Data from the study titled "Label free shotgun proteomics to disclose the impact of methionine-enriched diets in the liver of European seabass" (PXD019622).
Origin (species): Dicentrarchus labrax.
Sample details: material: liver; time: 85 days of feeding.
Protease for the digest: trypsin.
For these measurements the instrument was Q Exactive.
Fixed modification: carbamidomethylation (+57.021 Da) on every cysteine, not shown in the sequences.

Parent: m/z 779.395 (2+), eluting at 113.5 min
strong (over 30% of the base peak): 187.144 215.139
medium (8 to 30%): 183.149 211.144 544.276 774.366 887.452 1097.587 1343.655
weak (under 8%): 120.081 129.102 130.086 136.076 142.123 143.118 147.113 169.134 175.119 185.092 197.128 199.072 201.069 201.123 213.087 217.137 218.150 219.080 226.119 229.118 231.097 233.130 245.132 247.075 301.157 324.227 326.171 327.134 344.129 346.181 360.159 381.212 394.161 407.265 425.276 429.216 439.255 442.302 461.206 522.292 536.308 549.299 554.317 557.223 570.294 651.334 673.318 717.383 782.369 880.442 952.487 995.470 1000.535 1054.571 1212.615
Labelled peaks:
* 147.113 = y1 +K
* 218.150 = y2 +A
* 381.212 = y3 +Y
* 544.276 = y4 +Y
* 673.318 = y5 +E
* 774.366 = y6 +T
* 887.452 = y7 +I
* 1000.535 = y8 +I
* 1097.587 = y9 +P
* 549.299 = y9++
* 1212.615 = y10 +D
* 1343.655 = y11 +M
* 215.139 = b2 +TL
* 346.181 = b3 +M
* 461.206 = b4 +D
* 129.102 = y1-H2O
* 130.086 = y1-NH3
* 201.123 = y2-NH3
* 197.128 = b2-H2O
* 187.144 = a2
* 183.149 = PI-CO internal
* 185.092 = DP-CO internal
* 211.144 = PI internal
* 213.087 = DP internal
* 217.137 = LM-CO internal
* 219.080 = MD-CO internal
* 231.097 = TE internal
* 245.132 = LM internal
* 247.075 = MD internal
* 324.227 = PII internal
* 326.171 = DPI internal
* 327.134 = YY internal
* 344.129 = MDP internal
* 360.159 = LMD internal
* 394.161 = TEY internal
* 425.276 = PIIT internal
* 439.255 = DPII internal
* 554.317 = PIITE internal
* 557.223 = TEYY internal
* 717.383 = PIITEY internal
* 136.076 = Imm-Y
Ranking:
- TLMDPIITEYYAK - 99%
PTMs: none; Molecular formula: C72H112N14O22S; Intensity explained: 89%; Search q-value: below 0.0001; Protein match: Apolipoprotein A-I (LOC127362115, A0A8P4GDQ8); Residues: 137-149